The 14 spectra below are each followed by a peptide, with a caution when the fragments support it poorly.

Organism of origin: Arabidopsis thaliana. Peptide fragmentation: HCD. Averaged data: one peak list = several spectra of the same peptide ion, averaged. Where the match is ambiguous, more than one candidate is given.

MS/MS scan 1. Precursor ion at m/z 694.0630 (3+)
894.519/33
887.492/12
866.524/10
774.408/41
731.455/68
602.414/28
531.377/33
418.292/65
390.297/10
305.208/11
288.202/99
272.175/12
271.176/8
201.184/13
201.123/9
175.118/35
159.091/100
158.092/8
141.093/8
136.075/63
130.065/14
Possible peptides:
#1 [+304.2054]-IIAEYIWIGGSGIDLR [99%]
Calculated monoisotopic mass: 2079.1671 Da
Peaks accounted for: Imm-Y = 136.075; y1-NH3 = 158.092; Imm-W = 159.091; y1 = 175.118; y2-NH3 = 271.176; y2 = 288.202; cleaved tag = 305.208; a1 = 390.297; b1 = 418.292; b2 = 531.377; b3 = 602.414; b4 = 731.455; y8 = 774.408; a5 = 866.524; y9 = 887.492; b5 = 894.519

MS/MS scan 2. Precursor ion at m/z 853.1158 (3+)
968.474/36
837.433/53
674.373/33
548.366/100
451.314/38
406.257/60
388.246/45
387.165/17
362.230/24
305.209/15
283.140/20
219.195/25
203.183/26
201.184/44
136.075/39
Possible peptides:
#1 [+304.2054]-TPNGYMLQQFENPANPK[+304.2054] [90%]
Calculated monoisotopic mass: 2556.3256 Da
Peaks accounted for: Imm-Y = 136.075; NPA internal = 283.140; cleaved tag = 305.209; b1 = 406.257; y1 = 451.314; y2 = 548.366; b4 = 674.373; b5 = 837.433; b6 = 968.474

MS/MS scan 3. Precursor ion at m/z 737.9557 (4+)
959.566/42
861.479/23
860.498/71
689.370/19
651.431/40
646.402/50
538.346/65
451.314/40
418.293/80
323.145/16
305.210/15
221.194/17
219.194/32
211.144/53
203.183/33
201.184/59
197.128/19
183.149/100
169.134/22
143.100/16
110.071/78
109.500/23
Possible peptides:
#1 [+304.2054]-LIDVDVPVIGGHAGITILPLLSK[+304.2054] [90%]
Calculated monoisotopic mass: 2947.7935 Da
Peaks accounted for: Imm-H = 110.071; VP-CO internal = 169.134; LP-CO internal = 183.149; VP internal = 197.128; LP internal = 211.144; cleaved tag = 305.210; GGHA internal = 323.145; b1 = 418.293; y1 = 451.314; y2 = 538.346; b3 = 646.402; y3 = 651.431; b5 = 860.498; b6 = 959.566

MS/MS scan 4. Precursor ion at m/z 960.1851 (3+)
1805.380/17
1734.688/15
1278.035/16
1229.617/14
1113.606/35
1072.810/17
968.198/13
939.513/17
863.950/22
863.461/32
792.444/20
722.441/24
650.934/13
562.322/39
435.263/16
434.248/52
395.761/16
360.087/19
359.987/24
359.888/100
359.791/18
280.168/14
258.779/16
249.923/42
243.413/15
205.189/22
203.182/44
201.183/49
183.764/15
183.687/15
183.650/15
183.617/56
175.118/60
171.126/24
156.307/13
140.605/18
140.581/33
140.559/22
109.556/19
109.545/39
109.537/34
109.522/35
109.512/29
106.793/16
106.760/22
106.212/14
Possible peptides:
#1 [+304.2054]-ESTLGFVDLLRDDYVEK[+304.2054]DR [90%]
Calculated monoisotopic mass: 2877.5334 Da
Peaks accounted for: y1 = 175.118; b1 = 434.248; y3 = 722.441; b5 = 792.444; y11++ = 863.461; y11++ isotope = 863.950; b6 = 939.513; y6 = 1113.606

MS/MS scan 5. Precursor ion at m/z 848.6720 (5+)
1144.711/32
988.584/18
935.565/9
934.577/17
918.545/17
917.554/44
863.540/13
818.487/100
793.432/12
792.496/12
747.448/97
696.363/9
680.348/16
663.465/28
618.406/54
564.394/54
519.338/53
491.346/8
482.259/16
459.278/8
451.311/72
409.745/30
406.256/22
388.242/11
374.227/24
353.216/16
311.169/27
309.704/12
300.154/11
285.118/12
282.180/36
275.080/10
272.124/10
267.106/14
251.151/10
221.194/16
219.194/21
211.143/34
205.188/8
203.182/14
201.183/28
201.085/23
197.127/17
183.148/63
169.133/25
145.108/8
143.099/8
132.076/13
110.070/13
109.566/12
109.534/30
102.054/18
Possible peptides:
#1 [+304.2054]-TLVEAVAENC[+57.0215]PNAFIHIISNPVNSTVPIAAEVLK[+304.2054] [90%]
Calculated monoisotopic mass: 4238.3234 Da
Peaks accounted for: Imm-E = 102.054; Imm-H = 110.070; PV-CO internal = 169.133; PI-CO internal = 183.148; PV internal = 197.127; EA internal = 201.085; PI internal = 211.143; IH internal = 251.151; AAE internal = 272.124; NC[+57.0215] internal = 275.080; PIA internal = 282.180; VEA internal = 300.154; NPV internal = 311.169; PIAA internal = 353.216; y4-NH3++ = 388.242; b1 = 406.256; y1 = 451.311; y6-NH3++ = 459.278; PIAAE internal = 482.259; a2 = 491.346; b2 = 519.338; y2 = 564.394; b3 = 618.406; y3 = 663.465; PNAFIH internal = 680.348; b4 = 747.448; y4 = 792.496; b5 = 818.487; y5 = 863.540; b6 = 917.554; b6 isotope = 918.545; y6 = 934.577; y6 isotope = 935.565; b7 = 988.584; y8 = 1144.711

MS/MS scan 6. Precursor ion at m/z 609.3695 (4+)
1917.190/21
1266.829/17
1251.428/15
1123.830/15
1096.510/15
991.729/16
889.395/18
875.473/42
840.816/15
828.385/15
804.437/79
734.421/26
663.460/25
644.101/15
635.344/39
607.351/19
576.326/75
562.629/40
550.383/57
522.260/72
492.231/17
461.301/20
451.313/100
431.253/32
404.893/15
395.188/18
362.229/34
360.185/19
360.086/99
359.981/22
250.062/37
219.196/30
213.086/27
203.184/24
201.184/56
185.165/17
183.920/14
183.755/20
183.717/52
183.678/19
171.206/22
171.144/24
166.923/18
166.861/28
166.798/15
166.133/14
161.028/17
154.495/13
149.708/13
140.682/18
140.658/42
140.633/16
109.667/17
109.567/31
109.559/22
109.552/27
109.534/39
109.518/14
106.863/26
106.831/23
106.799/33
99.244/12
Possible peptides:
#1 [+304.2054]-GC[+57.0215]IVSPDLSVLNLVIVK[+304.2054] [90%]
Calculated monoisotopic mass: 2433.4490 Da
Peaks accounted for: b1 = 362.229; y1 = 451.313; b2 = 522.260; y2 = 550.383; a3 = 607.351; b3 = 635.344; y3 = 663.460; b4 = 734.421

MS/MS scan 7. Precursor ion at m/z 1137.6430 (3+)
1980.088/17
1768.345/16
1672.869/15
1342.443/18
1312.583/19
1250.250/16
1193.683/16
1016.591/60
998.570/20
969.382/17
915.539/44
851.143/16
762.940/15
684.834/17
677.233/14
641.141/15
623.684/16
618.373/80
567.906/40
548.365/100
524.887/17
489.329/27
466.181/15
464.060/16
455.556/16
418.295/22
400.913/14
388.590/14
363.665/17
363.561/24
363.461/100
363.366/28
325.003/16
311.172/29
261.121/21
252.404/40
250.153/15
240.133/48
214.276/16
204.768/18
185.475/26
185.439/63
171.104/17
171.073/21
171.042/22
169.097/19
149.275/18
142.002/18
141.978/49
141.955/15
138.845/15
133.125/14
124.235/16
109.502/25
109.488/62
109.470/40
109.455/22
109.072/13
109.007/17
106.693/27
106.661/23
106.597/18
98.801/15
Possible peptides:
#1 [+304.2054]-LAEPTVTPVGTTAPAAAAAAAGAPAAPYVPK[+304.2054] [60%]
#2 none of these [40%]
Peaks accounted for: APA internal = 240.133; APAA internal = 311.172; b1 = 418.295; b2 = 489.329; y2 = 548.365; b3 = 618.373; b6 = 915.539; b7-H2O = 998.570; b7 = 1016.591

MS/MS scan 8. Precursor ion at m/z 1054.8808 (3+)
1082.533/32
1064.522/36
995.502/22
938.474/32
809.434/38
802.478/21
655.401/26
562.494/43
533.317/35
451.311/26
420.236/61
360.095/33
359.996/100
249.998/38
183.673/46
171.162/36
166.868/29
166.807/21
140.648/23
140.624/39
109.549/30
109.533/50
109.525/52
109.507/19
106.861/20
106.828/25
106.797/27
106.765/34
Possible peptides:
#1 [+304.2054]-DLFEEGSVTNM[+15.9949]FTSIVGNVFGFK[+304.2054] [90%]
Calculated monoisotopic mass: 3161.6205 Da
Peaks accounted for: b1 = 420.236; y1 = 451.311; b2 = 533.317; y3 = 655.401; y4 = 802.478; b4 = 809.434; b5 = 938.474; b6 = 995.502; b7-H2O = 1064.522; b7 = 1082.533

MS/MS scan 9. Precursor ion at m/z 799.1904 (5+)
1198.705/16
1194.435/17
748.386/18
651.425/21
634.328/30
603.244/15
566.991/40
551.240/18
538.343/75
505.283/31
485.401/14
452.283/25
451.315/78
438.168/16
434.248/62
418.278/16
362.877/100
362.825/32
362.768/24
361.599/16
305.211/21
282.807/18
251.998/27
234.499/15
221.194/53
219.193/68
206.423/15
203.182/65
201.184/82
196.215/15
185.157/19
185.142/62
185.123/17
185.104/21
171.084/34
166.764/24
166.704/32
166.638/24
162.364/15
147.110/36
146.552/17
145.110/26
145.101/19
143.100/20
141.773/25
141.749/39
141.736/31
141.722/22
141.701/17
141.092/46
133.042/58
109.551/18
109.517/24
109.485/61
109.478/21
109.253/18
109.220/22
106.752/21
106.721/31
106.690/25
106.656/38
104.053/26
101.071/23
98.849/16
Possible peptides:
#1 [+304.2054]-EAENC[+57.0215]DC[+57.0215]LQGFQVC[+57.0215]HSLGGGTGSGMGTLLISK[+304.2054] [60%]
#2 none of these [40%]
Peaks accounted for: Imm-Q = 101.071; Imm-M = 104.053; Imm-C(cam) = 133.042; cleaved tag = 305.211; b1 = 434.248; y1 = 451.315; b2 = 505.283; y2 = 538.343; b3 = 634.328; y3 = 651.425; b4 = 748.386

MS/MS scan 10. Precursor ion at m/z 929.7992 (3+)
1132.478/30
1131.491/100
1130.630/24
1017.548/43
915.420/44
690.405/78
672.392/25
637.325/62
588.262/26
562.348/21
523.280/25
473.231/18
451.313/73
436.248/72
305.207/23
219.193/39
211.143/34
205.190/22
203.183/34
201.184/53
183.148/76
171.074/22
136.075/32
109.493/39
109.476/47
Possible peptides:
#1 [+304.2054]-MSNYDTDVFMPIFDDIQK[+304.2054] [90%]
Calculated monoisotopic mass: 2786.3757 Da
Peaks accounted for: Imm-Y = 136.075; PI-CO internal = 183.148; PI internal = 211.143; cleaved tag = 305.207; b1 = 436.248; y1 = 451.313; PIFD internal = 473.231; b2 = 523.280; y2-NH3 = 562.348; PIFDD internal = 588.262; b3 = 637.325; b5 = 915.420; b7 = 1131.491; b7 isotope = 1132.478

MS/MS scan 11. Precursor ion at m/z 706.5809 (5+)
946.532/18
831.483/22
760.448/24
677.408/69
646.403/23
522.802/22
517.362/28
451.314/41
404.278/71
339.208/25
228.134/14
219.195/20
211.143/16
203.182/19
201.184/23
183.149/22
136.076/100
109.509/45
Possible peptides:
#1 [+304.2054]-VIENANVIMATYEDPLLGDVQVYPEK[+304.2054] [90%]
Calculated monoisotopic mass: 3527.8683 Da
Peaks accounted for: Imm-Y = 136.076; PL-CO internal = 183.149; PL internal = 211.143; VQ internal = 228.134; y3++ = 339.208; b1 = 404.278; y1 = 451.314; b2 = 517.362; b3 = 646.403; y3 = 677.408; b4 = 760.448; b5 = 831.483

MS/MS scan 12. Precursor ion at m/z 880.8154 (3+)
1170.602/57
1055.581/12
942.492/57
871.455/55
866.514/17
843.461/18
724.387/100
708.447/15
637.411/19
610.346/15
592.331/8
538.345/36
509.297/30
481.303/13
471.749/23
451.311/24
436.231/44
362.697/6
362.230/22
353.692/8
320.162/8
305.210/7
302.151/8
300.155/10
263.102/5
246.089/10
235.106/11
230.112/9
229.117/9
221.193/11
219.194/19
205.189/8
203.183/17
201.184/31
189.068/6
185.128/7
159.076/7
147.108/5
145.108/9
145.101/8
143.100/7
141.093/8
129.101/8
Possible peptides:
#1 [+304.2054]-GFTNFALDFLMGGVSAAVSK[+304.2054] [99%]
Calculated monoisotopic mass: 2639.4243 Da
Peaks accounted for: SA internal = 159.076; AL internal = 185.128; MG internal = 189.068; LD internal = 229.117; SAA internal = 230.112; DF-CO internal = 235.106; MGG internal = 246.089; DF internal = 263.102; ALD internal = 300.155; LMG internal = 302.151; cleaved tag = 305.210; b1 = 362.230; y1 = 451.311; a2 = 481.303; b2 = 509.297; y2 = 538.345; b3-H2O = 592.331; b3 = 610.346; y3 = 637.411; y4 = 708.447; b4 = 724.387; a5 = 843.461; y6 = 866.514; b5 = 871.455; b6 = 942.492; b7 = 1055.581; b8 = 1170.602

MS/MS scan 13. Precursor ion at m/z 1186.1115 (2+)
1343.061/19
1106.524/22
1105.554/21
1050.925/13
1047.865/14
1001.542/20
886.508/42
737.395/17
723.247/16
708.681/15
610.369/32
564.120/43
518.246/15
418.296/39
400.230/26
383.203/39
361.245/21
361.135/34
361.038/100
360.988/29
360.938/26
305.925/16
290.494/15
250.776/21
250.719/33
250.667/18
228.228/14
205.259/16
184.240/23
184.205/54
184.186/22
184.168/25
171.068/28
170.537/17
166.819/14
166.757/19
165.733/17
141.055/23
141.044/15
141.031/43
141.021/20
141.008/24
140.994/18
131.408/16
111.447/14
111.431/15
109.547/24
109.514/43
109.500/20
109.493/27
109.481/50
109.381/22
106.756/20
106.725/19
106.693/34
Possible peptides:
#1 [+304.2054]-IYELM[+15.9949]DAVDDYIPIPQR [90%]
Calculated monoisotopic mass: 2370.2084 Da
Peaks accounted for: y3-NH3 = 383.203; y3 = 400.230; b1 = 418.296; y5 = 610.369; y7 = 886.508; y8 = 1001.542

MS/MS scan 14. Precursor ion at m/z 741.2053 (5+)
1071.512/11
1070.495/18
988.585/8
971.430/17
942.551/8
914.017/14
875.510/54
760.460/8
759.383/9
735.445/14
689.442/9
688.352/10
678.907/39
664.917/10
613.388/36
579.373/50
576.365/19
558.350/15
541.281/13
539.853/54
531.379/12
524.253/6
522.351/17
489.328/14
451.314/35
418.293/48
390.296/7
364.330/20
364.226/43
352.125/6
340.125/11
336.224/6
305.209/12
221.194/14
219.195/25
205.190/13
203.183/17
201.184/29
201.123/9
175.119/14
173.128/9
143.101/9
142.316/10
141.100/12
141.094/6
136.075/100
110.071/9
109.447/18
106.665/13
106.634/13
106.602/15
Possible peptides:
#1 [+304.2054]-IIK[+304.2054]DFMIQGGDFTEGNGTGGISIYGAK[+304.2054] [90%]
Calculated monoisotopic mass: 3700.9903 Da
Peaks accounted for: Imm-Y = 136.075; IS-CO internal = 173.128; IS internal = 201.123; cleaved tag = 305.209; a1 = 390.296; b1 = 418.293; y1 = 451.314; y2 = 522.351; b2 = 531.379; b4++ = 539.853; y3 = 579.373; b5++ = 613.388; b6++ = 678.907; b7++ = 735.445; b11++ = 914.017; y6 = 942.551